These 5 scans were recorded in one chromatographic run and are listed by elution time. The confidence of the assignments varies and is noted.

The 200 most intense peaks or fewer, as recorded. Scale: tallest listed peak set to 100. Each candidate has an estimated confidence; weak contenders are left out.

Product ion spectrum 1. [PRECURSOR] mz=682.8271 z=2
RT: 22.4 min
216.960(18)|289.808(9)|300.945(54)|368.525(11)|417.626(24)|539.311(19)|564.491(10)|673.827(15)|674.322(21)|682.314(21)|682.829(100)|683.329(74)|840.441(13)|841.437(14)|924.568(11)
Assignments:
- y4, 539.31
- y7, 840.44
- y7 13C, 841.44
Best candidate: DNTGHSVDHINR
Confidence: weak, 60%
Lower-ranked matches: other, weak, 40%

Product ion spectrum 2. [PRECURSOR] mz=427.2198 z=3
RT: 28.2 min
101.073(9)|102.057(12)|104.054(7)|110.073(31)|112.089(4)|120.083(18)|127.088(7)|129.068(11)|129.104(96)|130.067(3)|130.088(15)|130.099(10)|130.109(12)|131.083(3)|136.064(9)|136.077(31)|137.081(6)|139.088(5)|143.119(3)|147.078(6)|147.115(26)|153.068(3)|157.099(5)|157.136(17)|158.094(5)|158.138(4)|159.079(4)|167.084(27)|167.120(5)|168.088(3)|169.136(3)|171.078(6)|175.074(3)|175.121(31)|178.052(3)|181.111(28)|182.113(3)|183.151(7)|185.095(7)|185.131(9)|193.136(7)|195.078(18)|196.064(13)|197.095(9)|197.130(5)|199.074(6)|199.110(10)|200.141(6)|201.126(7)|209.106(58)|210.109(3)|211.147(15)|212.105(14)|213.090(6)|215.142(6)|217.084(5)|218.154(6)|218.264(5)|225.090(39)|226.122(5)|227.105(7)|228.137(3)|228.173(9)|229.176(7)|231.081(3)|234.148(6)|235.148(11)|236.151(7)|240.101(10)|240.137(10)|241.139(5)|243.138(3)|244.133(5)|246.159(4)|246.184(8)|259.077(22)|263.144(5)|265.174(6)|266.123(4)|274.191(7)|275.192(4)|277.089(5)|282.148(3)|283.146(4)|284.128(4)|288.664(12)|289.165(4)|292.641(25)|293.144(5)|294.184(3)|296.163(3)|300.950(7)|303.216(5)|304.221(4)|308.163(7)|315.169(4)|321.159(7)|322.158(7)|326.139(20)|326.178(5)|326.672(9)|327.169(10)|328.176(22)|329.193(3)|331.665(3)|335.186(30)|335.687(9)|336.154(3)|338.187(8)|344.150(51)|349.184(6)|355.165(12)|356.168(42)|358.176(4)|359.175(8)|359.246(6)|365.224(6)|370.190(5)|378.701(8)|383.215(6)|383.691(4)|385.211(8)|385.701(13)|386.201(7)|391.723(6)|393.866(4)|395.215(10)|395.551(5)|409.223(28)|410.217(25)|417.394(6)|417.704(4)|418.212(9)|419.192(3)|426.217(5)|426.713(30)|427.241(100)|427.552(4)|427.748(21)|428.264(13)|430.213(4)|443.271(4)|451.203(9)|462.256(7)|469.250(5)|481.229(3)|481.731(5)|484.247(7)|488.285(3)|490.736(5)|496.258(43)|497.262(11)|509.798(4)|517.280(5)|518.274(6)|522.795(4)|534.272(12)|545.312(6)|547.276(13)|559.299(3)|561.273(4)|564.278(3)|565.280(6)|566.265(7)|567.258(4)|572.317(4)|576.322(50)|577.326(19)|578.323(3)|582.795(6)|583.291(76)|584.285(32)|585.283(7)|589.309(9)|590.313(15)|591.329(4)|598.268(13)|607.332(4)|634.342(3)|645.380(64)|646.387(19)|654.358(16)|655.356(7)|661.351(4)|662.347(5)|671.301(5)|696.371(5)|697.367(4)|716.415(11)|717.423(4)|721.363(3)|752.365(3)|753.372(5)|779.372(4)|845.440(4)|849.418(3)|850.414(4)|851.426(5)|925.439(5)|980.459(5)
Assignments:
- immonium E, 102.06
- immonium R-NH3, 112.09
- immonium Y, 136.08
- immonium Y 13C, 137.08
- y1-NH3, 158.09
- y1, 175.12
- a2, 199.11
- b4-H2O(2+), 226.12
- b2, 227.11
- y5-H2O(2+), 283.15
- b5-NH3(2+), 284.13
- b5(2+), 292.64
- b5(2+) 13C, 293.14
- y2-NH3, 321.16
- y2, 338.19
- b6(2+), 349.18
- b7-H2O(2+), 383.69
- y3, 409.22
- b4, 469.25
- y4, 496.26
- y4 13C, 497.26
- y9-H2O(2+), 518.27
- y5-H2O, 565.28
- b5-H2O, 566.27
- y10-H2O(2+), 582.80
- y5, 583.29
- y6, 696.37
Best candidate: PEKNDLSSAYR
Confidence: very strong, 99%
Bond coverage: 8 of 10

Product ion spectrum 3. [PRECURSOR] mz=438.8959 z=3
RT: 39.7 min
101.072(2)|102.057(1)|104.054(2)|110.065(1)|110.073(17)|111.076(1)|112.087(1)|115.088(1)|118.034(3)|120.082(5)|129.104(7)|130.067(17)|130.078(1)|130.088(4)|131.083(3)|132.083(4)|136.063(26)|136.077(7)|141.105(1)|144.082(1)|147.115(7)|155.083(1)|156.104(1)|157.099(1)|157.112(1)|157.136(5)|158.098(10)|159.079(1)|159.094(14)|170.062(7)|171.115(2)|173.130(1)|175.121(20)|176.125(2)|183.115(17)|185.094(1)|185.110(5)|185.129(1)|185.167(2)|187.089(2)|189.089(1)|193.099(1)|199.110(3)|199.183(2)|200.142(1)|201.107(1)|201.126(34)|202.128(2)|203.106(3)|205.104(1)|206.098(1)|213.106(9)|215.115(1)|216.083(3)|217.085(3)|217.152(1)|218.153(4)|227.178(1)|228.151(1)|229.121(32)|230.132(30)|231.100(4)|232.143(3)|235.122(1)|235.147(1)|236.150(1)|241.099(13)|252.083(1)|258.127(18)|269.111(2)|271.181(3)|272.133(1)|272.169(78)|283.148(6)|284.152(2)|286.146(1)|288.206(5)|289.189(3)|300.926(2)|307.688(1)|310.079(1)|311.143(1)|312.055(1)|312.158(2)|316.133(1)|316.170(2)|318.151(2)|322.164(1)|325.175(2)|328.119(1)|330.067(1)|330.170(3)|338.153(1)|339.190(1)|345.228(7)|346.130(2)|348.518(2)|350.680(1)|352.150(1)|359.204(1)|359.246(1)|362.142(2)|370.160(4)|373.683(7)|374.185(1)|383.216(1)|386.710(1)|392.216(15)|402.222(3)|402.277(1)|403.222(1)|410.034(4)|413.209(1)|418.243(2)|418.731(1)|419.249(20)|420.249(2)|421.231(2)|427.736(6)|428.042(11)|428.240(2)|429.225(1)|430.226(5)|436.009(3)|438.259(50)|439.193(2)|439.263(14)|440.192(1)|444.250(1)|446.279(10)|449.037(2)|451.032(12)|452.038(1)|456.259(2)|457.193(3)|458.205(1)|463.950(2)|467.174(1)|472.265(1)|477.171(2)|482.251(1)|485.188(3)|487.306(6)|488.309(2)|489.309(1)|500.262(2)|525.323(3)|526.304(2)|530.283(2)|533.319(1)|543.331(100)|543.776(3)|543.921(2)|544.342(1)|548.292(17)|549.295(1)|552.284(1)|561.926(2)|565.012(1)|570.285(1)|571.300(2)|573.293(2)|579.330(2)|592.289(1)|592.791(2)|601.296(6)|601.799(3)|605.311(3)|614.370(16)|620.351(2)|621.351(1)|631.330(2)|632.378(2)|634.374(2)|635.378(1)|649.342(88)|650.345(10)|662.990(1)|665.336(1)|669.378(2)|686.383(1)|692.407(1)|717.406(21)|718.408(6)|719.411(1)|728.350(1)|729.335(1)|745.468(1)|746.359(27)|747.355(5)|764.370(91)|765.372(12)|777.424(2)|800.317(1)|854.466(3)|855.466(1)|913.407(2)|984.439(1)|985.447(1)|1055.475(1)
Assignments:
- immonium M, 104.05
- immonium H, 110.07
- immonium H 13C, 111.08
- y1-H2O, 129.10
- y1-NH3, 130.09
- y1, 147.12
- y2-H2O, 200.14
- a2, 201.13
- a2 13C, 202.13
- y2, 218.15
- b2, 229.12
- y3-H2O, 271.18
- y3, 289.19
- b3-H2O, 312.16
- b3, 330.17
- y7(2+), 359.20
- y4, 402.28
- y8-H2O(2+), 418.73
- y8(2+), 427.74
- y8(2+) 13C, 428.24
- y5, 533.32
- y10(2+), 543.78
- y11-H2O(2+), 592.29
- y11-H2O(2+) 13C, 592.79
- y11(2+), 601.30
- y11(2+) 13C, 601.80
- y6, 620.35
- y6 13C, 621.35
- y7, 717.41
- y7 13C, 718.41
- y7 13C2, 719.41
- y8, 854.47
- y8 13C, 855.47
- b8, 913.41
Best candidate: LDTMHPSMLAAK
Confidence: very strong, 99%
Bond coverage: 11 of 11

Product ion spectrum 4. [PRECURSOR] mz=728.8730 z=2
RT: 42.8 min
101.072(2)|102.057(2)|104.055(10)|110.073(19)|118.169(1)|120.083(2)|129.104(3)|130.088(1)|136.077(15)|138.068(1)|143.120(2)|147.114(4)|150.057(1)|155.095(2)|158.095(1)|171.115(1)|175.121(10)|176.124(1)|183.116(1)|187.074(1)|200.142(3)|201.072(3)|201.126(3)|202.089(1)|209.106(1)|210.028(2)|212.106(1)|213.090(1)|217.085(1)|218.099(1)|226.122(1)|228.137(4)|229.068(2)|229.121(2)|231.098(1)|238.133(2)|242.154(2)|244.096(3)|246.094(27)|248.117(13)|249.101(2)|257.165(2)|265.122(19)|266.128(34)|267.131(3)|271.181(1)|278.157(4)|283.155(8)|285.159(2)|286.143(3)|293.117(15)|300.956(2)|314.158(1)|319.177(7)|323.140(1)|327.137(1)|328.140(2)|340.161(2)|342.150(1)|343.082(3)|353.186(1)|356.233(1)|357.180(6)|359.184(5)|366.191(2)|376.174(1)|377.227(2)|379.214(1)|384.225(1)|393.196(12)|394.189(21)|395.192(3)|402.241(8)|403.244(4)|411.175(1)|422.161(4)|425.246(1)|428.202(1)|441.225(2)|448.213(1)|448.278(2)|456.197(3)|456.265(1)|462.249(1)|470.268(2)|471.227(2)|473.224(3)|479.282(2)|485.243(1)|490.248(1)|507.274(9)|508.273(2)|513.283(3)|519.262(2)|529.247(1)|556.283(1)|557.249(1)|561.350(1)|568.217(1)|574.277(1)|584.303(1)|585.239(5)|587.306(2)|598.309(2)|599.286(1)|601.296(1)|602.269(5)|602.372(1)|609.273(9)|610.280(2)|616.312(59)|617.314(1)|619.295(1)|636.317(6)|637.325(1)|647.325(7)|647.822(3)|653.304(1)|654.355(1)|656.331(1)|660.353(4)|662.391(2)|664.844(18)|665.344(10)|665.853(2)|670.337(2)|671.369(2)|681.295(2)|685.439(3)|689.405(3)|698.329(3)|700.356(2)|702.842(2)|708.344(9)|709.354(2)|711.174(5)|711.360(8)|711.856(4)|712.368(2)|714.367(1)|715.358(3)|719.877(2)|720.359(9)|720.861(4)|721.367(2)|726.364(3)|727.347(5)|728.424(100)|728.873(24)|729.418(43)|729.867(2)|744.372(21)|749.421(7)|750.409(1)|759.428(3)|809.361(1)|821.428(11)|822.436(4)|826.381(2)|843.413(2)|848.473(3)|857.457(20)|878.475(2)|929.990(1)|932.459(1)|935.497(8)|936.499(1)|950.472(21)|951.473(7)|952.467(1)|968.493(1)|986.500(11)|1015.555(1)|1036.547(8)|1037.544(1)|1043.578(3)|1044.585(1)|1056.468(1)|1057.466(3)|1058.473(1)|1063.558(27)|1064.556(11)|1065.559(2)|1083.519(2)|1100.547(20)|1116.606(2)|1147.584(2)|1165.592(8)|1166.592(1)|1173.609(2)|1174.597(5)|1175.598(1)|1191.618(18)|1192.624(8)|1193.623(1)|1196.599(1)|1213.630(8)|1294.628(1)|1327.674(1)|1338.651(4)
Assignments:
- a2, 101.07
- immonium E, 102.06
- immonium M, 104.06
- immonium H, 110.07
- y1-NH3, 158.10
- y1, 175.12
- y1 13C, 176.12
- a3, 238.13
- b3-H2O, 248.12
- b3, 266.13
- b3 13C, 267.13
- a4, 366.19
- b4-H2O, 376.17
- internal-HQL, 379.21
- y3, 393.20
- b4, 394.19
- b4 13C, 395.19
- a5, 479.28
- b5-NH3, 490.25
- b5, 507.27
- b5 13C, 508.27
- y10-H2O(2+), 587.31
- y5, 609.27
- y5 13C, 610.28
- b6-NH3, 619.30
- b6, 636.32
- b6 13C, 637.33
- y11-NH3(2+), 656.33
- y11(2+), 664.84
- y11(2+) 13C, 665.34
- y12(2+), 700.36
- y6, 708.34
- prec-NH3(2+), 720.36
- prec-NH3(2+) 13C, 720.86
- prec-NH3(2+) 13C2, 721.37
- prec(2+), 728.87
- y7, 821.43
- y7 13C, 822.44
- b8, 848.47
- y8-H2O, 932.46
- y8, 950.47
- y8 13C, 951.47
- y9, 1063.56
- y9 13C, 1064.56
- y9 13C2, 1065.56
- y10-H2O, 1173.61
- y10-NH3, 1174.60
- y10-NH3 13C, 1175.60
- y10, 1191.62
- y10 13C, 1192.62
- y10 13C2, 1193.62
Best candidate: GAHQLELVTDSMR
Confidence: very strong, 99%
Bond coverage: 10 of 12
Probably mixed in: MNLNELQPAEGSR (2+, m/z 729.86): b2 246.09, y3 319.18, b4 473.22, y5 519.26, b5 602.27, y6 616.31, y7 744.37, b7 843.41, y8 857.46, y9 986.50, y10 1100.55, y11 1213.63, y12 1327.67

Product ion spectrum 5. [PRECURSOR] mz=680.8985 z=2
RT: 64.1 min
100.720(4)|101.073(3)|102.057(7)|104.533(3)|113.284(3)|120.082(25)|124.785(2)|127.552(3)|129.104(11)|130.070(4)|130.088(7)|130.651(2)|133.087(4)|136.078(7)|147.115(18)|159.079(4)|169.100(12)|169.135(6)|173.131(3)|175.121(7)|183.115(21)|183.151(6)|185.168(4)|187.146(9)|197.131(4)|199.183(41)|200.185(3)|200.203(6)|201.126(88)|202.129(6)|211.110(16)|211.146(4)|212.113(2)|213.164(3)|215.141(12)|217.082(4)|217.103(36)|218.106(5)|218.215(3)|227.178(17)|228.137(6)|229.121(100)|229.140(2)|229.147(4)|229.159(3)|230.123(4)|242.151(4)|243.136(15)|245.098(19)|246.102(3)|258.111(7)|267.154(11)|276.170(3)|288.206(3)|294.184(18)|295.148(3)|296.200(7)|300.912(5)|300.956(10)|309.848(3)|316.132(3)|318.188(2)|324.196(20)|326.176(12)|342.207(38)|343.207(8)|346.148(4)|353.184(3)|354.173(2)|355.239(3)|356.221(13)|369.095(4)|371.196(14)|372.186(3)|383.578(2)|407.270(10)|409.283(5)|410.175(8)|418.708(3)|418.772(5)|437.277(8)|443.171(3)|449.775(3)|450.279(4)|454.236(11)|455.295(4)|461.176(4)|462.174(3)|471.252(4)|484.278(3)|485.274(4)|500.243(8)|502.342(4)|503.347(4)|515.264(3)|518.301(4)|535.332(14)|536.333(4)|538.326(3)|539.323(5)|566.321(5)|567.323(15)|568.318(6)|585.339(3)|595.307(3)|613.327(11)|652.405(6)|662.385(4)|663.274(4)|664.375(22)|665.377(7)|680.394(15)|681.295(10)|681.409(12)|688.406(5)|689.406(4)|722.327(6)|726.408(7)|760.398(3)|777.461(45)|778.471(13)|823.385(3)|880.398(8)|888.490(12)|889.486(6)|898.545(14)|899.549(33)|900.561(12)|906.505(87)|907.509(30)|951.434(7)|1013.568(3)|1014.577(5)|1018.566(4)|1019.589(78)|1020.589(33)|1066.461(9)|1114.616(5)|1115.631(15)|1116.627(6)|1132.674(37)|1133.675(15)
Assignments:
- immonium Q, 101.07
- a1, 102.06
- immonium F, 120.08
- y1-H2O, 129.10
- y1-NH3, 130.09
- y1, 147.12
- internal-VI-CO, 185.17
- internal-II-CO, 199.18
- internal-II-CO 13C, 200.19
- a2, 201.13
- a2 13C, 202.13
- b2-H2O, 211.11
- b2-H2O 13C, 212.11
- internal-VI, 213.16
- internal-IE-CO, 215.14
- internal-II, 227.18
- b2, 229.12
- internal-QI, 242.15
- internal-IE, 243.14
- internal-EQ, 258.11
- y2, 294.18
- b3-H2O, 324.20
- b3, 342.21
- b3 13C, 343.21
- internal-LEQ-H2O, 353.18
- internal-IIE, 356.22
- internal-LEQ, 371.20
- y3, 407.27
- b4-H2O, 437.28
- b4, 455.30
- internal-ELEQ, 500.24
- y4-NH3, 518.30
- y4, 535.33
- y4 13C, 536.33
- b5-H2O, 566.32
- y5, 664.38
- y5 13C, 665.38
- y6, 777.46
- y6 13C, 778.47
- y7-H2O, 888.49
- y7-H2O 13C, 889.49
- y7, 906.51
- y7 13C, 907.51
- y8, 1019.59
- y8 13C, 1020.59
- y9, 1132.67
- y9 13C, 1133.68
Best candidate: EVIIELEQIFK
Confidence: very strong, 99%
Bond coverage: 9 of 10
From protein: Winged helix-turn-helix transcriptional regulator (KII88_02705, A0AB35FXZ1)

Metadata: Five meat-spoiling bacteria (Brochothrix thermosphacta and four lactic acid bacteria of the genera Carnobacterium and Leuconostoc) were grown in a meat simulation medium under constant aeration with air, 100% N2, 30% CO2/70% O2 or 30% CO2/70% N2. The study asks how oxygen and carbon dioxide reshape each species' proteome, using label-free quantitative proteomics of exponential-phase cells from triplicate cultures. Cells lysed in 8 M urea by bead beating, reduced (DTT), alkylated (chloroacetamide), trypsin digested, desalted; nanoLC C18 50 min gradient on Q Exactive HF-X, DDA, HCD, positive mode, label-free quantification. The sample: material: bacterial cells; medium: meat simulation medium; time: exponential growth phase. Proteins were digested with trypsin. Data were collected with HCD fragmentation on Q Exactive HF-X.